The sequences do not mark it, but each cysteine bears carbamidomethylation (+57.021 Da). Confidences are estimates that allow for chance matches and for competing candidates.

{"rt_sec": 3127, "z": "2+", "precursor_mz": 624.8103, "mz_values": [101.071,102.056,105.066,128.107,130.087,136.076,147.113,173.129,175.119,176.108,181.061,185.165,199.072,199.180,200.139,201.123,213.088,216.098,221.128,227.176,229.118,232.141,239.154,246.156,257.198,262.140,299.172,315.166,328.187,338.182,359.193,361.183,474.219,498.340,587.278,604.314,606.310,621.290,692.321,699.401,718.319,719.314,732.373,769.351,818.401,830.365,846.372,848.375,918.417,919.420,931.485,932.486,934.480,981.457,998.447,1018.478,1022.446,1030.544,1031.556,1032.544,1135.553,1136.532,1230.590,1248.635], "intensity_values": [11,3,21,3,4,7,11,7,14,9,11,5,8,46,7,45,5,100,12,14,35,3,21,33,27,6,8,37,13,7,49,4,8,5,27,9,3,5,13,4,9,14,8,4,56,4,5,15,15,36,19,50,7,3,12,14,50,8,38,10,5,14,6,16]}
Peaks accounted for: {"y1 +K": 147.113, "y2 +D": 262.140, "y3 +P": 359.193, "y4 +D": 474.219, "y5 +F": 621.290, "y6 +A": 692.321, "y9 +SNE": 1022.446, "b2 +IL": 227.176, "y1-NH3": 130.087, "a2": 199.180, "imm(E)": 102.056}
Proposed peptides:
* ILSNEAFDPDK, probability 99%
Chemical formula: C55H85N13O20; Precursor error: +2.1 ppm; Explained intensity: 19%; Backbone bonds with an ion: 7 of 10; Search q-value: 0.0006; Organism: Drosophila melanogaster; Precursor neutral mass: 1247.606 Da

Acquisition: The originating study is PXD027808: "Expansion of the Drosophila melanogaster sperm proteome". This one is from Drosophila melanogaster. The sample: strain: w1118; material: sperm from seminal vesicles; time: 7 days old; medium: cornmeal medium. Digested with trypsin. Which instrument? Q Exactive.